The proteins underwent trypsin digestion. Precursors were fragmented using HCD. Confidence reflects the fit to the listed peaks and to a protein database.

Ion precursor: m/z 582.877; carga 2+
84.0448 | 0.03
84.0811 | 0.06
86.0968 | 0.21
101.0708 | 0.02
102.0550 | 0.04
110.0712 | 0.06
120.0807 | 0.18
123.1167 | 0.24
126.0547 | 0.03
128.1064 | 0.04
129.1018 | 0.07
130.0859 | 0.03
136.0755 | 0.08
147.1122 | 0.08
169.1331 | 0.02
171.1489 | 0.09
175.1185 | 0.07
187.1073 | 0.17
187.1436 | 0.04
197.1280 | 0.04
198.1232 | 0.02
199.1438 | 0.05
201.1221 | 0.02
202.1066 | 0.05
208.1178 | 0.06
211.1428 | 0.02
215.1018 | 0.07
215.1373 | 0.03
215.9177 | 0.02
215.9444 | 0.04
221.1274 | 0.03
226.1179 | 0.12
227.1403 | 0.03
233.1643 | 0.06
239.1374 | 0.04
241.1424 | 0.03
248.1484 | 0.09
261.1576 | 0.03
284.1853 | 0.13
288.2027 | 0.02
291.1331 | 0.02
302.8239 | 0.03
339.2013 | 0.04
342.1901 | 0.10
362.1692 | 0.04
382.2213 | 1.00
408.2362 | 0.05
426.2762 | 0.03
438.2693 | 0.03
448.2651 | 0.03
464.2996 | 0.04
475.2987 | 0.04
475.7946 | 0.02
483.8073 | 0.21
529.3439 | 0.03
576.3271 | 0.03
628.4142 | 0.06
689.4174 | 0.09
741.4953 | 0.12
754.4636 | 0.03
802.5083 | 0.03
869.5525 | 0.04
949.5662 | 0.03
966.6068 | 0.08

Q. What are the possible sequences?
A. VVPQLVQILR, probability 99%

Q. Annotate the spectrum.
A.
483.8073 y8++
86.0968 imm. L/I
741.4953 y6
171.1489 a2
966.6068 y8
175.1185 y1
628.4142 y5
199.1438 b2
475.2987 y8-NH3++
869.5525 y7
339.2013 int(PQL)
438.2693 int(VPQL)
84.0448 imm. Q-NH3
529.3439 y4
288.2027 y2
101.0708 imm. Q

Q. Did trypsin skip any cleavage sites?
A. There are none.

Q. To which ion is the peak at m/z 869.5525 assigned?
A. The annotation at m/z 869.5525 is y7, which stands for the last 7 residues (QLVQILR), charge 1+.

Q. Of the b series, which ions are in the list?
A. b2.

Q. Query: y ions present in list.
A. y1, y2, y4, y5, y6, y7 and y8.